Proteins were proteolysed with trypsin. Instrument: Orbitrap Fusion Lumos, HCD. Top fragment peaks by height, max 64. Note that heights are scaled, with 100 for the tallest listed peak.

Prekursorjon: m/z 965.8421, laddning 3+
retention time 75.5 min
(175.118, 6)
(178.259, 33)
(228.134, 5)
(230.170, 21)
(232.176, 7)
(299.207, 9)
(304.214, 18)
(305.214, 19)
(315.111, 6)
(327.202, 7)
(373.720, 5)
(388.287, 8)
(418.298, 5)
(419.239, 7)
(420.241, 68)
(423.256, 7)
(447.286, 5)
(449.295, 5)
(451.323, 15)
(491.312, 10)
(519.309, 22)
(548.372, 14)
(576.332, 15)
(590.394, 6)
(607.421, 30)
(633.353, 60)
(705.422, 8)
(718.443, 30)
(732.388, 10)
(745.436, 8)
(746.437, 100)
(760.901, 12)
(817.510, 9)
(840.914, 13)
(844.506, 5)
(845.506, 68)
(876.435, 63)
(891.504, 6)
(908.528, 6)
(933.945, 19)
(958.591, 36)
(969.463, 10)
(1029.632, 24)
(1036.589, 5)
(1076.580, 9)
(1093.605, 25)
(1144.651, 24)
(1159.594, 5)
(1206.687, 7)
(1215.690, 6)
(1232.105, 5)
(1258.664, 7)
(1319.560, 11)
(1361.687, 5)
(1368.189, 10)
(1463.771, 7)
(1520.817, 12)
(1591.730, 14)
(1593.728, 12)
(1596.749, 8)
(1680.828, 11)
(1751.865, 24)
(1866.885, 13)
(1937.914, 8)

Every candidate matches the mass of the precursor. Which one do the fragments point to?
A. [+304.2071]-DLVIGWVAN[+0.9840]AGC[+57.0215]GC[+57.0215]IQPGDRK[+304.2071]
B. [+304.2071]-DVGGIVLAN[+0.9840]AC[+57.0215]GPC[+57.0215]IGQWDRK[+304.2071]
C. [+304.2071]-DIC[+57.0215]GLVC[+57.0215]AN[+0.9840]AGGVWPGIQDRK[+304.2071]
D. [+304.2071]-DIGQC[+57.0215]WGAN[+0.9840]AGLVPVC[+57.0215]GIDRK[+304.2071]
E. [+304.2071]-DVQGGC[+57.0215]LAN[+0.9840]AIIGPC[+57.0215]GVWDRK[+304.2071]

Selected: B, [+304.2071]-DVGGIVLAN[+0.9840]AC[+57.0215]GPC[+57.0215]IGQWDRK[+304.2071].

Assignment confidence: 99%
Peak identities: 451.323 -> y1; 607.421 -> y2; 304.214 -> y2(2+); 908.528 -> y4; 1036.589 -> y5; 1093.605 -> y6; 1206.687 -> y7; 1463.771 -> y9; 732.388 -> y9(2+); 760.901 -> y10(2+); 1680.828 -> y11; 840.914 -> y11(2+); 1751.865 -> y12; 876.435 -> y12(2+); 1866.885 -> y13; 933.945 -> y13(2+); 1937.914 -> y14; 969.463 -> y14(2+); 420.241 -> b1; 519.309 -> b2; 576.332 -> b3; 633.353 -> b4; 746.437 -> b5; 845.506 -> b6; 958.591 -> b7; 1029.632 -> b8; 1144.651 -> b9; 1215.690 -> b10; 590.394 -> y2-17; 705.422 -> y3-17; 891.504 -> y4-17; 1076.580 -> y6-17; 491.312 -> a2; 718.443 -> a5; 817.510 -> a6; 228.134 -> int. GGI; 315.111 -> int. C[+57.0215]GP; 327.202 -> int. VGGI; 305.214 -> whole tag